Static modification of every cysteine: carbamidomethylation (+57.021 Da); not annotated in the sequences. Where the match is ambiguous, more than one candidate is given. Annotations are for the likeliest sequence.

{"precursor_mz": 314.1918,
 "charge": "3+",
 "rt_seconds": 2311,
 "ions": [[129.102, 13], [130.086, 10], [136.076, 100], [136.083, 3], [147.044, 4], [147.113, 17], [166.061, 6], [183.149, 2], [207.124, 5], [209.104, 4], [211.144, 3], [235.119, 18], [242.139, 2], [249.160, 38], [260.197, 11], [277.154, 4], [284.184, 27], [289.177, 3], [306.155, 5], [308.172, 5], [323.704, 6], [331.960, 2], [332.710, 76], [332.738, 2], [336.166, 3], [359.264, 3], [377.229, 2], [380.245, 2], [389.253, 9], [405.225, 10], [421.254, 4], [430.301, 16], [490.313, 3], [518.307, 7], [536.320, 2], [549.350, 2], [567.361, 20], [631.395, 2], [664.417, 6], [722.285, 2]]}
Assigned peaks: {"y1-H2O": 129.102, "y1-NH3": 130.086, "imm. Y": 136.076, "y1": 147.113, "int(LP-CO)": 183.149, "int(PH-CO)": 207.124, "int(HA)": 209.104, "int(LP)": 211.144, "int(PH)": 235.119, "a2": 249.160, "y2": 260.197, "b2": 277.154, "y5++": 284.184, "int(PHA)": 306.155, "int(HAV)": 308.172, "y6++": 332.710, "y3": 359.264, "y7++": 389.253, "int(PHAV)": 405.225, "int(HAVL)": 421.254, "y4": 430.301, "int(PHAVL)": 518.307, "y5": 567.361, "y6": 664.417}
Best match: YLPHAVLK
Probability correct: 99%
Other candidates: none found
Calculated monoisotopic mass: 939.5542 Da
Precursor mass error: -0.7 ppm
Share of listed intensity explained: 91%
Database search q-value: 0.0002
Protein: Pre-mRNA-splicing factor spp42 (spp42, O14187)
Protein positions: 115-122
Measured neutral mass: 939.554 Da

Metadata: The sample was prepared from Schizosaccharomyces pombe. The sample: strain: h- cwf28-TAP::KanMX4; genotype: Cwf28 C-terminally TAP-tagged; material: tandem affinity purification eluate from cells; treatment: bait: Cwf28-TAP; medium: YE + 5S, 32 °C; extract: tandem affinity purification, tryptic digest. The proteins underwent trypsin digestion. The instrument in this experiment was LTQ Orbitrap Elite; ions were fragmented by HCD.